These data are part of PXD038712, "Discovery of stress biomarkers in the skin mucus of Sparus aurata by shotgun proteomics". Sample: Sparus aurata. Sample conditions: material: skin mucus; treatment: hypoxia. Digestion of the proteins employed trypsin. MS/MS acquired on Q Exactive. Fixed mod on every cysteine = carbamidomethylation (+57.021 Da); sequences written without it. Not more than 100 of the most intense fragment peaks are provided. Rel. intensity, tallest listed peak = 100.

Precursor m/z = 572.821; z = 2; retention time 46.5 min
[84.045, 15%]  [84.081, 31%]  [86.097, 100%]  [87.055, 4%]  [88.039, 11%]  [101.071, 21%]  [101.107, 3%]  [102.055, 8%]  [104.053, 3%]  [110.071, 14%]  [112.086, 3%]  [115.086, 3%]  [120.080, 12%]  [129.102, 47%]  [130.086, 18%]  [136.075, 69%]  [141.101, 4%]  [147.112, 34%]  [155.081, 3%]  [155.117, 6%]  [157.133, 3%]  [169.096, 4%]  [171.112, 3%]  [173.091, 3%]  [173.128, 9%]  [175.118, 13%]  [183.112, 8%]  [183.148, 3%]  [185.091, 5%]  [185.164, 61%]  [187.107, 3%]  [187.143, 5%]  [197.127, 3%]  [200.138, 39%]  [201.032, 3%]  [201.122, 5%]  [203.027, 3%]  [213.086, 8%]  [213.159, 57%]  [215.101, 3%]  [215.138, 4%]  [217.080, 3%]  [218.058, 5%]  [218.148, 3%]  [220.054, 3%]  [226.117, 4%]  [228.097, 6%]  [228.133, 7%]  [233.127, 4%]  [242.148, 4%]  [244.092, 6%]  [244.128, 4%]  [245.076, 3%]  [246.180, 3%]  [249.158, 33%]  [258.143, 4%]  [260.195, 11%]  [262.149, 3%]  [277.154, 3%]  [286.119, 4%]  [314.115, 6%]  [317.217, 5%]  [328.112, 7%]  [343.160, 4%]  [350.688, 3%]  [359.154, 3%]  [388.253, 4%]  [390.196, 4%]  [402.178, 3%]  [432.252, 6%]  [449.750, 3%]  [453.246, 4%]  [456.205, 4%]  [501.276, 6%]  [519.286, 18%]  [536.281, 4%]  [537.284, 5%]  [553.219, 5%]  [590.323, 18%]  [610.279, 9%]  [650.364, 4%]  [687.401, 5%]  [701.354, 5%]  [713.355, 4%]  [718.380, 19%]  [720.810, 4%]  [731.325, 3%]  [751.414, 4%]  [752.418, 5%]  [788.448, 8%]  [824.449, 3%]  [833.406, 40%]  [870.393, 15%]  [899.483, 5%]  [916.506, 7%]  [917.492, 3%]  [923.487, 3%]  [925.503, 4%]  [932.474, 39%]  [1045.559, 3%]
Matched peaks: 84.05 [imm. Q-NH3] | 86.10 [imm. L/I] | 88.04 [imm. D] | 101.07 [imm. Q] | 112.09 [imm. R-NH3] | 175.12 [y1] | 185.16 [a2] | 213.16 [b2] | 258.14 [int SGL] | 262.15 [y2] | 343.16 [int VDQ] | 350.69 [y7-H2O^2] | 432.25 [y4] | 501.28 [y5-H2O] | 519.29 [y5] | 590.32 [y6] | 701.35 [y7-NH3] | 718.38 [y7] | 833.41 [y8] | 932.47 [y9] | 1045.56 [y10]
Hits:
#1 VLVDQASGLSR, 0.99
PTMs: none | Chemical formula: C48H85N15O17 | Monoisotopic mass: 1143.6248 Da | Explained intensity: 42% | Backbone bonds with an ion: 9 of 10 | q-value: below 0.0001 | From protein: ELAV-like protein (ELAVL1, A0A671TZX1) | Position in protein: 161-171 | Organism: Sparus aurata | Precursor neutral mass: 1143.627 Da | Stretches of unproven order: G8-L9